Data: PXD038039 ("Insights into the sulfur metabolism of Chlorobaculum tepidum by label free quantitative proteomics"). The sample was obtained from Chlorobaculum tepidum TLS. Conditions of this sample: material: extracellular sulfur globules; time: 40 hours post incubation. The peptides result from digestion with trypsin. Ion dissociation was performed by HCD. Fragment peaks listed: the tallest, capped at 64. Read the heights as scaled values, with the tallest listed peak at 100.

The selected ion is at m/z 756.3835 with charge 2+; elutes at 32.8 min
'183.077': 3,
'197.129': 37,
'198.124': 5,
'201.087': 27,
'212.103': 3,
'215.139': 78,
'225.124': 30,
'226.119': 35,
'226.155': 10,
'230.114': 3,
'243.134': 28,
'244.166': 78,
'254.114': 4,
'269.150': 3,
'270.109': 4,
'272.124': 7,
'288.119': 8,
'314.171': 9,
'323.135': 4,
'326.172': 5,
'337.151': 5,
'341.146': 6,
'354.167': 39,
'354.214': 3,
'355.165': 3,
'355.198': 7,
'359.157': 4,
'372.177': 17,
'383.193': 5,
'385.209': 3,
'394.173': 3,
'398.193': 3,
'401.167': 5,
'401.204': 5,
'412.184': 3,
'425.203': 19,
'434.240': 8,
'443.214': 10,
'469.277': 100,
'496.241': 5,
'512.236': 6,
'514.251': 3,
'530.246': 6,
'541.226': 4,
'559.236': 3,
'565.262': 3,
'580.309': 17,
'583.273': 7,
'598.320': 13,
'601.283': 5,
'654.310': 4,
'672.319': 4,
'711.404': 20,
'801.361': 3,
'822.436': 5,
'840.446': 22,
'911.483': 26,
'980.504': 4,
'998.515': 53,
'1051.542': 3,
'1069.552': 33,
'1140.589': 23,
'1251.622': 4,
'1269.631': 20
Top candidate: EIEAASAELEPQPK - confident, 99%
Modified residues: none
Calculated mass: 1510.7515 Da
Precursor mass error: +0.6 ppm
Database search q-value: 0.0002
From protein: 30S ribosomal protein S1 (rpsA, Q8KFN4)
Taxon: Chlorobaculum tepidum
Fragment ions: {"244.166": "y2", "469.277": "y4", "598.320": "y5", "711.404": "y6", "840.446": "y7", "911.483": "y8", "998.515": "y9", "1069.552": "y10", "1140.589": "y11", "1269.631": "y12", "243.134": "b2", "372.177": "b3", "443.214": "b4", "514.251": "b5", "601.283": "b6", "672.319": "b7", "801.361": "b8", "226.155": "y2-H2O", "354.214": "y3-H2O", "355.198": "y3-NH3", "580.309": "y5-H2O", "822.436": "y7-H2O", "980.504": "y9-H2O", "1051.542": "y10-H2O", "1251.622": "y12-H2O", "225.124": "b2-H2O", "354.167": "b3-H2O", "425.203": "b4-H2O", "496.241": "b5-H2O", "583.273": "b6-H2O", "654.310": "b7-H2O", "215.139": "a2", "183.077": "internal-EA-H2O", "198.124": "internal-PQ-CO", "201.087": "internal-EA", "212.103": "internal-AAS-H2O", "226.119": "internal-PQ", "230.114": "internal-AAS", "254.114": "internal-EAA-H2O", "270.109": "internal-SAE-H2O", "272.124": "internal-EAA", "288.119": "internal-SAE", "314.171": "internal-IEA", "359.157": "internal-EAAS", "385.209": "internal-IEAA", "401.204": "internal-SAEL"}